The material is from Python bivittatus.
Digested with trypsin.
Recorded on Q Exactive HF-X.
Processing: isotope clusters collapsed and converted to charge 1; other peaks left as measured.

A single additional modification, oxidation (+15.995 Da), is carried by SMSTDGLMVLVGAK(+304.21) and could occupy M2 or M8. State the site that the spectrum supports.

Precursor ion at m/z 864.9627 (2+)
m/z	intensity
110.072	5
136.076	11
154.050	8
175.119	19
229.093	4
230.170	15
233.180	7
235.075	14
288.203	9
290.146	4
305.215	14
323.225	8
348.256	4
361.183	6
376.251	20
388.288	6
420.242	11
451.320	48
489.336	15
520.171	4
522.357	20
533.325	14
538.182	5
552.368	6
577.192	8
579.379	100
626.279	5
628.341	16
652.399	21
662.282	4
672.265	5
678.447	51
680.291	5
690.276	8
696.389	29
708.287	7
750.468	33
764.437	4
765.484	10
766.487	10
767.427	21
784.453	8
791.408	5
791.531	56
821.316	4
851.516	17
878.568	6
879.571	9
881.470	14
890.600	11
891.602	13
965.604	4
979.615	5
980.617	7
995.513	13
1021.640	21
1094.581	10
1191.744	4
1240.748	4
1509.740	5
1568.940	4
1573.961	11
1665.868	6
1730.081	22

SM(+15.99)STDGLMVLVGAK(+304.21), modified at M2. b2 at 235.075, b7 at 708.287 and y7 at 1021.640 can be matched with the modification on M2, but not with it on M8.

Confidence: very strong, 99%
Ion assignments: 451.32 y1; 522.36 y2; 579.38 y3; 678.45 y4; 791.53 y5; 890.60 y6; 1021.64 y7; 1191.74 y9; 235.08 b2; 538.18 b5; 708.29 b7; 520.17 b5-H2O; 577.19 b6-H2O; 690.28 b7-H2O; 821.32 b8-H2O; 680.29 a7; 305.22 tag ion